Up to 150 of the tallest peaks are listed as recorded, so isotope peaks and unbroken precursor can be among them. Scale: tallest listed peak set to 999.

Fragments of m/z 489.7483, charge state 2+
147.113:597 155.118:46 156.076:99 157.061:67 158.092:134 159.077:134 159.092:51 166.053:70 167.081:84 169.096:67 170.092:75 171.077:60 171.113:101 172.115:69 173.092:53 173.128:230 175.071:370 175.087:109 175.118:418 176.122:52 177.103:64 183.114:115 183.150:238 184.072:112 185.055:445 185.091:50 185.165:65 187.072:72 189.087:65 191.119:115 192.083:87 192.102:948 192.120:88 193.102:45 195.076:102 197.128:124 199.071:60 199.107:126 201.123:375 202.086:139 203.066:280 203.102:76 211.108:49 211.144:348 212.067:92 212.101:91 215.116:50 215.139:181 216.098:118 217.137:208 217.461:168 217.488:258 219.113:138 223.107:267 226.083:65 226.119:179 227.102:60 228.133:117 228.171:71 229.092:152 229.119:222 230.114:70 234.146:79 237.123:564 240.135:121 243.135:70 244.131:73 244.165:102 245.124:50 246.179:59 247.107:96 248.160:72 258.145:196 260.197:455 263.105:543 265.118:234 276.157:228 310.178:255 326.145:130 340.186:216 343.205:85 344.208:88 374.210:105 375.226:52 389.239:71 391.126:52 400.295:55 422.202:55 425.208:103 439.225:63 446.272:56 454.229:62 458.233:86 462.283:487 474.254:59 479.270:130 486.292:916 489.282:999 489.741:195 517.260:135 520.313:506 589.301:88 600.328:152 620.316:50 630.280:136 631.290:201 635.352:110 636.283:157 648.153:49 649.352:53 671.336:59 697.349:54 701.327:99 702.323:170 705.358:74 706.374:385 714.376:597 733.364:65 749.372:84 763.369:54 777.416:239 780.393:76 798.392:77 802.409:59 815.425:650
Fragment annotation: 147.113 (y1), 237.123 (a2), 247.107 (b2-H2O), 258.145 (y2-H2O), 265.118 (b2), 276.157 (y2), 326.145 (NNP internal), 340.186 (PLE internal), 389.239 (y3), 454.229 (NPLE internal), 486.292 (y4), 697.349 (y6-NH3), 714.376 (y6), 798.392 (y7-NH3), 815.425 (y7)
Sequence: YTNNPLEK (confidence 99%)
Mods: none
Calculated mass: 977.4818 Da
Precursor mass error: +0.2 ppm
Share of listed intensity explained: 22%
Bonds covered: 6 of 7
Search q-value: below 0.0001
Residues whose order the peaks leave open: none

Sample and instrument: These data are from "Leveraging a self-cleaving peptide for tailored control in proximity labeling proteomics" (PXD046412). The specimen is from Homo sapiens. The study tests a T2A self-cleaving peptide and a non-cleavable mutant as matched controls for TurboID proximity labeling, so that the protein of interest is present in both experimental and control setups. It is applied to find interactors of the glucocorticoid receptor and the SARS-CoV-2 nucleocapsid and NSP7 proteins in doxycycline-inducible human cells. Conditions of this sample: material: cells; extract: streptavidin pull-down of biotinylated proteins. The proteins underwent trypsin digestion. The data come from Q Exactive HF. Fragment m/z values are singly charged equivalents where a charge could be assigned, and as recorded otherwise.